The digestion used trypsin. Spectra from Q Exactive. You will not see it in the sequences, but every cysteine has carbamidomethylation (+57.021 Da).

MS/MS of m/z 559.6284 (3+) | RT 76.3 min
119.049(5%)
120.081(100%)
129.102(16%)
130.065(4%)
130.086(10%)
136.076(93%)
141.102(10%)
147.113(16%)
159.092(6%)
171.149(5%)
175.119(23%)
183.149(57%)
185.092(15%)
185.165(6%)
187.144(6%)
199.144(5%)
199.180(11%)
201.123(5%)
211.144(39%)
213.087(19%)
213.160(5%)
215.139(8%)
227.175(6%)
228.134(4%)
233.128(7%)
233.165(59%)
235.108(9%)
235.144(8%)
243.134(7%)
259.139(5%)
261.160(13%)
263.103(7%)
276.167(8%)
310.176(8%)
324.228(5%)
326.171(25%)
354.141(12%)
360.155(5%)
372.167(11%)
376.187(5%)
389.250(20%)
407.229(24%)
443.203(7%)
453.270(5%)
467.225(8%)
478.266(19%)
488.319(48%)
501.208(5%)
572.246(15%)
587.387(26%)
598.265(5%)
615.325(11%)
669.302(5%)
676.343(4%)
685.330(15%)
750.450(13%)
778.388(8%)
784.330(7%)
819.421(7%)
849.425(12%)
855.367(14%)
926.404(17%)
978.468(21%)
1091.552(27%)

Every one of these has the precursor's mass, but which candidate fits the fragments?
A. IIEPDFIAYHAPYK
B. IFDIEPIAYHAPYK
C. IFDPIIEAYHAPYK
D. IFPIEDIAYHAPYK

Option C. b and y ions matched in the spectrum: 9 for A, 9 for B, 11 for C and 8 for D.

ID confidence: 99%
What each peak is:
Imm-F: 120.08
y1-H2O: 129.10
y1-NH3: 130.09
Imm-Y: 136.08
y1: 147.11
internal PI-CO: 183.15
internal DP-CO: 185.09
internal II-CO: 199.18
internal PI: 211.14
internal DP: 213.09
internal IE-CO: 215.14
internal II: 227.18
a2: 233.17
internal AY: 235.11
internal IE: 243.13
b2: 261.16
internal FD: 263.10
y2: 310.18
internal PII: 324.23
internal DPI: 326.17
internal FDP: 360.16
internal AYH: 372.17
b3: 376.19
y3: 407.23
internal AYHA: 443.20
internal PIIE: 453.27
y4: 478.27
internal EAYH: 501.21
y5: 615.33
y6: 778.39
y7: 849.43
y8: 978.47
y9: 1091.55